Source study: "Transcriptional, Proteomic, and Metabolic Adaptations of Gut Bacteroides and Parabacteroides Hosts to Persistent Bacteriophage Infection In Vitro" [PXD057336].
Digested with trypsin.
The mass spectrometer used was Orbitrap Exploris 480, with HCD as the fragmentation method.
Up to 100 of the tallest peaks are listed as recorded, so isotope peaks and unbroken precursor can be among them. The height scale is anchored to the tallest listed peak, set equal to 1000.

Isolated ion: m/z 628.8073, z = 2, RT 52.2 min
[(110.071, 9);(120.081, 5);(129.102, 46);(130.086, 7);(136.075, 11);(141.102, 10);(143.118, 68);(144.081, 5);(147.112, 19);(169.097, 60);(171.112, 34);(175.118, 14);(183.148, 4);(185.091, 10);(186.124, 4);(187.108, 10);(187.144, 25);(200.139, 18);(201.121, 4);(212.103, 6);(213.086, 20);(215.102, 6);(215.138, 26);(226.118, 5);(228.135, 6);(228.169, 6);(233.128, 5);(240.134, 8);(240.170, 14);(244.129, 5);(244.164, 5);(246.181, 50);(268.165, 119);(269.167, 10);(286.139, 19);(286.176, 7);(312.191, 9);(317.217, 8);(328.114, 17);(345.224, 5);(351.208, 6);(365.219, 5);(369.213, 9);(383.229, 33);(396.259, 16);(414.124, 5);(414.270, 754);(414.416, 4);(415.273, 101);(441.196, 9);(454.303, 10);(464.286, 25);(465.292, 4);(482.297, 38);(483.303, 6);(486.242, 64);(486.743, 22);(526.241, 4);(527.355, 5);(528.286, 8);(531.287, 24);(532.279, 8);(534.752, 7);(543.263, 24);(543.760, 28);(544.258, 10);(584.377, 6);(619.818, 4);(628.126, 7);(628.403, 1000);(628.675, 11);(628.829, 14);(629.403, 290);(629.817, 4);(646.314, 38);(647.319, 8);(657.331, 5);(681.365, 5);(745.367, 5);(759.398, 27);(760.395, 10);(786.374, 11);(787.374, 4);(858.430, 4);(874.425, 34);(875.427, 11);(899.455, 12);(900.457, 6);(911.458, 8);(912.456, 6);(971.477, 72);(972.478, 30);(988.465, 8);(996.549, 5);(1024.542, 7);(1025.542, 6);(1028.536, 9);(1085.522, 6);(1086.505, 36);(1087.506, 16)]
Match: AVDPDLDGEAVR
Reliability: almost certain
Monoisotopic mass: 1255.6044 Da | Matched intensity: 16% | Cleavages seen: 8 of 11 | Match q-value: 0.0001 | Measured neutral mass: 1255.600 Da | Residues the ladder does not order: A1-V2, G8-E9, A10-V11
Peak assignments: 175.118 y1+, 345.224 y3+, 531.287 y5+, 646.314 y6+, 759.398 y7+, 874.425 y8+, 971.477 y9+, 486.242 y9++, 1086.505 y10+, 543.760 y10++, 171.112 b2+, 286.139 b3+, 534.752 y10-H2O++, 143.118 a2+, 328.114 DPD internal, 441.196 DPDL internal, 486.743 y9++ iso1, 544.258 y10++ iso1, 647.319 y6+ iso1, 760.395 y7+ iso1, 875.427 y8+ iso1, 972.478 y9+ iso1, 1087.506 y10+ iso1